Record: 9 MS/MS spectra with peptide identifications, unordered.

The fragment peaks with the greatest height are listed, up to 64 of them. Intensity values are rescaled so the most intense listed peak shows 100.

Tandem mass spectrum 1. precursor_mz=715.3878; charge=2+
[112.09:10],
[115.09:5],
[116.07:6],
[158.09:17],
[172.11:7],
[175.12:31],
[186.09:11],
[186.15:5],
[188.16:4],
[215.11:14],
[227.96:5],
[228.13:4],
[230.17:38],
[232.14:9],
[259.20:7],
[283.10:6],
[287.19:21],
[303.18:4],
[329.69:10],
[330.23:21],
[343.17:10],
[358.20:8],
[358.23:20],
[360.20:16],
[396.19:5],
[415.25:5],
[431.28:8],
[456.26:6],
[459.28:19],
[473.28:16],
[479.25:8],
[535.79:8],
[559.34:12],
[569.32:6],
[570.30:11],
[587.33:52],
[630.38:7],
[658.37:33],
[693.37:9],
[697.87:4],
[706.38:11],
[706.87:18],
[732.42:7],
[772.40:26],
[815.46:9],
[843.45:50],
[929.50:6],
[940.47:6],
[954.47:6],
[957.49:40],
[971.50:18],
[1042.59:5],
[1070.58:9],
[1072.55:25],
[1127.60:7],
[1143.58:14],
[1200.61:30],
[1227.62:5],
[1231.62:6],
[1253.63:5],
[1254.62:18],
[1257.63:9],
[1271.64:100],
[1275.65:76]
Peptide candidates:
* (+229.16)-GATQAGQNLGAGR	near certain
Theoretical neutral mass: 1428.7636 Da
Mass error: -1.8 ppm
Fragment annotation: 112.09: imm. R-17, 158.09: y1-17, 175.12: y1, 186.09: internal GQ, 215.11: y2-17, 228.13: internal NL, 230.17: whole tag, 232.14: y2, 259.20: a1, 287.19: b1, 303.18: y3, 330.23: a2, 343.17: y4-17, 358.23: b2, 360.20: y4, 431.28: a3, 456.26: y5-17, 459.28: b3, 473.28: y5, 559.34: a4, 569.32: b4-18, 587.33: b4, 630.38: a5, 658.37: b5, 706.38: precursor-18(2+), 706.87: precursor-17(2+), 772.40: y8, 815.46: a7, 843.45: b7, 929.50: a8, 940.47: b8-17, 954.47: y10-17, 957.49: b8, 971.50: y10, 1042.59: a9, 1070.58: b9, 1072.55: y11, 1127.60: b10, 1143.58: y12

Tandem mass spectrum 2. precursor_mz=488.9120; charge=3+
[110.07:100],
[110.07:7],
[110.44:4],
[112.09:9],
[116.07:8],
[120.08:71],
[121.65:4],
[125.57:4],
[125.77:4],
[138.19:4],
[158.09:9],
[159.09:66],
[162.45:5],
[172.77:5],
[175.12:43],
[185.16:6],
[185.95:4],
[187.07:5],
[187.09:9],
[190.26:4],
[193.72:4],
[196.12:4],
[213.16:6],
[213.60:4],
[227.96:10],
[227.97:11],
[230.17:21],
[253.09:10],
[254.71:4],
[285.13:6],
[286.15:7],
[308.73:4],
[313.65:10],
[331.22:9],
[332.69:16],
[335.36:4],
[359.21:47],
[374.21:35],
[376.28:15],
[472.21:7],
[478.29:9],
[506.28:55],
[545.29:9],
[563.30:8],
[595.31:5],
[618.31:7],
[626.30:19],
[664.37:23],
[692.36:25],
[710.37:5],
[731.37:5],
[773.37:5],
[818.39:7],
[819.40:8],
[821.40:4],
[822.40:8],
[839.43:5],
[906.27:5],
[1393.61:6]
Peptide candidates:
* (+229.16)-EFWFHDAQR	near certain
Theoretical neutral mass: 1463.7149 Da
Mass error: -0.5 ppm
Fragment annotation: 110.07: imm. H, 112.09: imm. R-17, 120.08: imm. F, 158.09: y1-17, 159.09: imm. W, 175.12: y1, 187.07: internal DA, 230.17: whole tag, 253.09: internal HD, 285.13: internal FH, 286.15: y2-17, 313.65: y5(2+), 331.22: a1, 359.21: b1, 374.21: y3, 472.21: y4-17, 478.29: a2, 506.28: b2, 626.30: y5, 664.37: a3, 692.36: b3, 773.37: y6, 839.43: b4

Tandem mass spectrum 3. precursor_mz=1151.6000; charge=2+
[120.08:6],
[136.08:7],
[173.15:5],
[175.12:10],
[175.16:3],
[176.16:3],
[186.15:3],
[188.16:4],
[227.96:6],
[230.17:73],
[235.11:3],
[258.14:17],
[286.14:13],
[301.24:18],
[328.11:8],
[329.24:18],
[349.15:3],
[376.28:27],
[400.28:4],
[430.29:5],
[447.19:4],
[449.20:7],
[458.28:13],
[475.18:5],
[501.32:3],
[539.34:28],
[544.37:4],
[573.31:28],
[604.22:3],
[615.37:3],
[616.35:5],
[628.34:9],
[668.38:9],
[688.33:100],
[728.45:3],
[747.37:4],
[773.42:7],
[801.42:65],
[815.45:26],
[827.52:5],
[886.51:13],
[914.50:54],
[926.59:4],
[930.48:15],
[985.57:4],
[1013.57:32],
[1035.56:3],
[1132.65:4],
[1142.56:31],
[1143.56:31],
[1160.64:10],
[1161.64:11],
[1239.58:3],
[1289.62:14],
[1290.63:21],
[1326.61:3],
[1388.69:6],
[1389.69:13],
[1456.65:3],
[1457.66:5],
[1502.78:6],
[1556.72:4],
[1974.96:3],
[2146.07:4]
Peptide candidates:
* (+229.16)-VEDDLIVFPDDFEYK(+229.16)	near certain
Theoretical neutral mass: 2301.1822 Da
Mass error: +1.4 ppm
Fragment annotation: 120.08: imm. F, 136.08: imm. Y, 230.17: whole tag, 301.24: a1, 328.11: internal PDD, 329.24: b1, 376.28: y1, 430.29: a2, 458.28: b2, 475.18: internal FPDD, 539.34: y2, 573.31: b3, 604.22: internal PDDFE, 668.38: y3, 688.33: b4, 773.42: a5, 801.42: b5, 815.45: y4, 886.51: a6, 914.50: b6, 930.48: y5, 985.57: a7, 1013.57: b7, 1132.65: a8, 1142.56: y7, 1143.56: y7 M+1, 1160.64: b8, 1161.64: b8 M+1, 1289.62: y8, 1290.63: y8 M+1, 1388.69: y9

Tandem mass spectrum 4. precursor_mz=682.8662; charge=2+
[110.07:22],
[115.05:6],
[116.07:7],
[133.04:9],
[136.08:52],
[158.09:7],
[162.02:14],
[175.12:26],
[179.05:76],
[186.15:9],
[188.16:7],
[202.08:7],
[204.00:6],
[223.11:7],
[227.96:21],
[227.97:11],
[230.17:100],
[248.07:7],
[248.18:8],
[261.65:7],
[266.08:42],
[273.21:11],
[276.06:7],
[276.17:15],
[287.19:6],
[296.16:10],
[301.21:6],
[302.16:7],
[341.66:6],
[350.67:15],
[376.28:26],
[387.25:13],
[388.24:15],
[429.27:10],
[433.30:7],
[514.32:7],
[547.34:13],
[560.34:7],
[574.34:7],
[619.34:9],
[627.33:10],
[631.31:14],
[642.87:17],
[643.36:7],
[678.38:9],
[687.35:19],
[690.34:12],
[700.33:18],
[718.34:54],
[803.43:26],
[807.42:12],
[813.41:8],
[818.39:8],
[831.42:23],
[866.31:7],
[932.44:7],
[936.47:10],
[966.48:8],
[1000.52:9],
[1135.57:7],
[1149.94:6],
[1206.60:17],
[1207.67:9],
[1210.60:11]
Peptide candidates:
* (+229.16)-AQEEMNGK(+229.16)	very likely
Theoretical neutral mass: 1363.7171 Da
Mass error: +0.5 ppm
Fragment annotation: 230.17: whole tag, 273.21: a1, 301.21: b1, 376.28: y1, 429.27: b2, 433.30: y2, 547.34: y3, 678.38: y4, 687.35: b4, 807.42: y5, 818.39: b5, 932.44: b6, 936.47: y6

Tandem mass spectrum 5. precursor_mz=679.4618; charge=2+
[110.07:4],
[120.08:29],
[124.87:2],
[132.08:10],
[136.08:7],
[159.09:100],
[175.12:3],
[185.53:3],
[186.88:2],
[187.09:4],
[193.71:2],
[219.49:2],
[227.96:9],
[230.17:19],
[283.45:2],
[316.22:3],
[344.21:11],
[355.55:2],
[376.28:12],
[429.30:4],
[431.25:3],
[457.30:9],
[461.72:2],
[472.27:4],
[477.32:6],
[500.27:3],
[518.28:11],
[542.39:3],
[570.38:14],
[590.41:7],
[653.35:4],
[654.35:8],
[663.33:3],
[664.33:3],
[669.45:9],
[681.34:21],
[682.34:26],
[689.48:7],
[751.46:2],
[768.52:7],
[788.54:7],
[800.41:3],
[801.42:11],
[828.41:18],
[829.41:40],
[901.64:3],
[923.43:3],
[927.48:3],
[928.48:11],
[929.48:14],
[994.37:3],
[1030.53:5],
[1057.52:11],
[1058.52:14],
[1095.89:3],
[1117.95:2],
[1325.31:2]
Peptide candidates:
* (+229.16)-NLLVVLTK(+229.16)	near certain
Theoretical neutral mass: 1356.9110 Da
Mass error: -1.4 ppm
Fragment annotation: 230.17: whole tag, 316.22: a1, 344.21: b1, 376.28: y1, 429.30: a2, 457.30: b2, 477.32: y2, 542.39: a3, 570.38: b3, 590.41: y3, 669.45: b4, 689.48: y4, 768.52: b5, 788.54: y5, 901.64: y6

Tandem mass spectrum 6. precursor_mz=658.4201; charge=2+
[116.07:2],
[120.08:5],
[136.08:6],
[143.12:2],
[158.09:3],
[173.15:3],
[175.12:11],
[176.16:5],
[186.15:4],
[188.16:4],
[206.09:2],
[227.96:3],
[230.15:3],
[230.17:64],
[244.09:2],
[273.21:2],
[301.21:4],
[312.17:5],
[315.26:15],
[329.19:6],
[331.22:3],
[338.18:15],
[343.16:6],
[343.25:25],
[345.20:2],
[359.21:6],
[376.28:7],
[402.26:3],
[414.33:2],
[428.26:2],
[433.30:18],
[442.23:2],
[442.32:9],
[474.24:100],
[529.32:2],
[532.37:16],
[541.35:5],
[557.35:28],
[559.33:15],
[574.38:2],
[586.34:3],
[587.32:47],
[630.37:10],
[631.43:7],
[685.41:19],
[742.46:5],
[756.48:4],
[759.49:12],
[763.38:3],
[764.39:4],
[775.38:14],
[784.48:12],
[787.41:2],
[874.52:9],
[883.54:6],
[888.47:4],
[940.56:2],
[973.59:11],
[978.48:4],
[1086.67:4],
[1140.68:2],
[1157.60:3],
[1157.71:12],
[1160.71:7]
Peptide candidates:
* (+229.16)-IVDQVVGK(+229.16)	near certain
Theoretical neutral mass: 1314.8277 Da
Mass error: -1.5 ppm
Fragment annotation: 230.17: whole tag, 315.26: a1, 343.16: internal VDQ, 343.25: b1, 376.28: y1, 414.33: a2, 433.30: y2, 442.23: internal VDQV, 442.32: b2, 532.37: y3, 557.35: b3, 631.43: y4, 685.41: b4, 742.46: y5-17, 756.48: a5, 759.49: y5, 784.48: b5, 874.52: y6, 883.54: b6, 940.56: b7, 973.59: y7

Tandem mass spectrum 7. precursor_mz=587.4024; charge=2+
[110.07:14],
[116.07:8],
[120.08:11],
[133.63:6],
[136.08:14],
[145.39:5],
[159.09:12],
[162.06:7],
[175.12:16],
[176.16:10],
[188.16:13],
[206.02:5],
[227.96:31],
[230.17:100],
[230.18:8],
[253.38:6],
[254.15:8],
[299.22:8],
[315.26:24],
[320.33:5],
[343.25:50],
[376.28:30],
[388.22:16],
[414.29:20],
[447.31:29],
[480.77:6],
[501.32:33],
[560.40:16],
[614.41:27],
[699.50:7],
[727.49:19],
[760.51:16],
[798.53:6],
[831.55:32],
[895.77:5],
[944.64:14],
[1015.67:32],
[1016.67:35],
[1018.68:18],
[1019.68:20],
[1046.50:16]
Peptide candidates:
* (+229.16)-LASLLAK(+229.16)	very likely
* (+229.16)-LASILAK(+229.16)	long shot
Theoretical neutral mass: 1172.7898 Da
Mass error: +0.3 ppm
Fragment annotation under the best match: 230.17: whole tag, 315.26: a1, 343.25: b1, 376.28: y1, 414.29: b2, 447.31: y2, 501.32: b3, 560.40: y3, 614.41: b4, 699.50: a5, 727.49: b5, 760.51: y5, 798.53: b6, 831.55: y6

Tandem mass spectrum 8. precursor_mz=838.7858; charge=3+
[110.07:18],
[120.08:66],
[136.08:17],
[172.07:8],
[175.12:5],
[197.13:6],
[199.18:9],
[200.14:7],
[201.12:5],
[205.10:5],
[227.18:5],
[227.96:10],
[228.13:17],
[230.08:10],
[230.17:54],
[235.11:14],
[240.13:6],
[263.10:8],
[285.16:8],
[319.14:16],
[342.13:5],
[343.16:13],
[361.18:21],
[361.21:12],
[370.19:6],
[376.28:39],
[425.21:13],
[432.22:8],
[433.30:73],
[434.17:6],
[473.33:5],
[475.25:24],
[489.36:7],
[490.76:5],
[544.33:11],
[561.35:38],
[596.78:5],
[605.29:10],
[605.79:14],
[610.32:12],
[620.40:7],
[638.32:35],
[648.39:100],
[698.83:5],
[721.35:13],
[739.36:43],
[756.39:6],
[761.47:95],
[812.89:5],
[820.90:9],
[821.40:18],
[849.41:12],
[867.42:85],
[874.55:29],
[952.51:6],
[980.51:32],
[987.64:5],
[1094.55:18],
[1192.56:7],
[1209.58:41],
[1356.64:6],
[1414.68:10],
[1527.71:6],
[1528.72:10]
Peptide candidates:
* (+229.16)-MNYTQLNDFGNLIISQGK(+229.16)	near certain
Theoretical neutral mass: 2513.3354 Da
Mass error: +0.1 ppm
Fragment annotation: 120.08: imm. F, 136.08: imm. Y, 172.07: internal GN, 199.18: internal LI-28, 200.14: internal LN-28, 201.12: internal IS, 205.10: internal FG, 227.18: internal LI, 228.13: internal LN, 230.08: internal ND, 230.17: whole tag, 235.11: internal DF-28, 263.10: internal DF, 285.16: internal GNL, 319.14: internal FGN, 343.16: internal LND, 361.21: b1, 376.28: y1, 432.22: internal FGNL, 433.30: y2, 434.17: internal NDFG, 475.25: b2, 544.33: y3-17, 561.35: y3, 610.32: a3, 638.32: b3, 648.39: y4, 721.35: b4-18, 739.36: b4, 761.47: y5, 849.41: b5-18, 867.42: b5, 874.55: y6, 952.51: a6, 980.51: b6, 987.64: y7, 1094.55: b7, 1192.56: b8-17, 1209.58: b8, 1356.64: b9, 1527.71: b11, 1528.72: b11 M+1

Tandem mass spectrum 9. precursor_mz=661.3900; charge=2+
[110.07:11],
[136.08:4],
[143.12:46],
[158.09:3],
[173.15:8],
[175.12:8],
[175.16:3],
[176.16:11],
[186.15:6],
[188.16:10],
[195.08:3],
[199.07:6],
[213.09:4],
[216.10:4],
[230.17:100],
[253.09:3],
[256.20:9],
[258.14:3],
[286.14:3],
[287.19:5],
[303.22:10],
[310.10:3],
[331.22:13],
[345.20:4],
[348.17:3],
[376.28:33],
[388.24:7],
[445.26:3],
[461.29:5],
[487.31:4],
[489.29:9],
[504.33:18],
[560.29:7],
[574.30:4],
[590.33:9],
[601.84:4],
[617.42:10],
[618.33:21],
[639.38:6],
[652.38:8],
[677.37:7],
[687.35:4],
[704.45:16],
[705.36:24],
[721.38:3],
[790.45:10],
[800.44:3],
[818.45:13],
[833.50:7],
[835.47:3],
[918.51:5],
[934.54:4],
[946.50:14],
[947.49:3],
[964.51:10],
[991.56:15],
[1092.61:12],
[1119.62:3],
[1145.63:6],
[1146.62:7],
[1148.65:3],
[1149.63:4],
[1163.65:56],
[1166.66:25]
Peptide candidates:
* (+229.16)-TGTESLQK(+229.16)	near certain
Theoretical neutral mass: 1320.7655 Da
Mass error: -0.0 ppm
Fragment annotation: 230.17: whole tag, 303.22: a1, 331.22: b1, 376.28: y1, 388.24: b2, 461.29: a3, 487.31: y2-17, 489.29: b3, 504.33: y2, 590.33: a4, 617.42: y3, 618.33: b4, 652.38: precursor-18(2+), 677.37: a5, 687.35: b5-18, 704.45: y4, 705.36: b5, 790.45: a6, 800.44: b6-18, 818.45: b6, 833.50: y5, 918.51: a7, 934.54: y6, 946.50: b7, 991.56: y7

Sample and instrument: Origin (species): Drosophila melanogaster. Sample conditions: material: embryos; time: 18-24 h after egg laying; extract: anti-HA immunoprecipitation; mixed conditions: BRWD3-HA IP and Oregon-R control IP, 3 replicates each. Protein digestion was performed with trypsin. Instrument and fragmentation method: Orbitrap Fusion, HCD.